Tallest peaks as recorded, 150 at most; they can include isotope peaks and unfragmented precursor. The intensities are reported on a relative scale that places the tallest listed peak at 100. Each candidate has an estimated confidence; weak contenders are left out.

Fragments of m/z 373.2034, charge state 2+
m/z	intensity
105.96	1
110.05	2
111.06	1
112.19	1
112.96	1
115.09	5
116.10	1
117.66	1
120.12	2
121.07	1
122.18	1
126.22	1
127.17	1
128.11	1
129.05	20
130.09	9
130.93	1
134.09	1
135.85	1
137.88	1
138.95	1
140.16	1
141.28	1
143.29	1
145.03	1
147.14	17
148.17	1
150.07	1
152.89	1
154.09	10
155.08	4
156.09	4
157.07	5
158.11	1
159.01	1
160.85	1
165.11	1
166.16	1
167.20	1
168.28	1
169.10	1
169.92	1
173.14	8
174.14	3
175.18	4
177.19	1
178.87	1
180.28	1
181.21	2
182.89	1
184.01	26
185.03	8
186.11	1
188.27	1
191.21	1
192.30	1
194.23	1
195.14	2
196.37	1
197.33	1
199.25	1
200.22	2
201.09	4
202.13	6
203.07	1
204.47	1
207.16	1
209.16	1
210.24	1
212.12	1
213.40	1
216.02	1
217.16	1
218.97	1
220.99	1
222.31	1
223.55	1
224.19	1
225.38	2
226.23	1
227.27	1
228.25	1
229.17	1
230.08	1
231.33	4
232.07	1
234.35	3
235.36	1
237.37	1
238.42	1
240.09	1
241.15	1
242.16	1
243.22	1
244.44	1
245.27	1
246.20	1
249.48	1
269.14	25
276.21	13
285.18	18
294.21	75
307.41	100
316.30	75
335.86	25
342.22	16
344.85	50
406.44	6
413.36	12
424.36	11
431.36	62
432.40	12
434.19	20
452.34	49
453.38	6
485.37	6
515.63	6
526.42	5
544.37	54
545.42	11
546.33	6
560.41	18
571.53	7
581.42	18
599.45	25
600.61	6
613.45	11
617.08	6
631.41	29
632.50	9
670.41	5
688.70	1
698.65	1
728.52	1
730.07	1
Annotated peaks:
147.14: y1
294.21: y2
431.36: y3
544.37: y4
631.41: y5
316.30: y5 2+
344.85: y6 2+
115.09: b2
202.13: b3
452.34: b5
599.45: b6
276.21: y2-H2O
413.36: y3-H2O
526.42: y4-H2O
307.41: y5-H2O 2+
670.41: y6-H2O
335.86: y6-H2O 2+
434.19: b5-H2O
581.42: b6-H2O
120.12: immonium F
432.40: y3 M+1
453.38: b5 M+1
545.42: y4 M+1
600.61: b6 M+1
632.50: y5 M+1
Assignment: GGSIHFK (0.99)
Mods: none | Chemical formula: C34H52N10O9 | Error: +0.5 ppm | Intensity explained: 70% | Bond coverage: 6 of 6 | Protein match: tRNA (guanine-N(7)-)-methyltransferase (trmB, O34522) | Position in protein: 146-152 | Protein's organism: Bacillus subtilis | Measured neutral mass: 744.392 Da

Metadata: The analysed material came from Bacillus subtilis subsp. subtilis str. 168. The study looks for new ribosome rescue factors in Bacillus subtilis and identifies YlmH as a ribosome-associated quality control factor. Proteomics of anti-FLAG pull-downs (YlmH-FLAG, other tagged proteins and an untagged control) confirmed that YlmH co-purifies with 50S ribosomal subunit proteins. Sample conditions: strain: 168; material: cells; medium: LB; extract: anti-FLAG affinity pull-down, in-gel tryptic digest. Digested with trypsin. Measurements were performed with Q Exactive Plus as the instrument. Expect fragment mass errors of up to 0.5 m/z.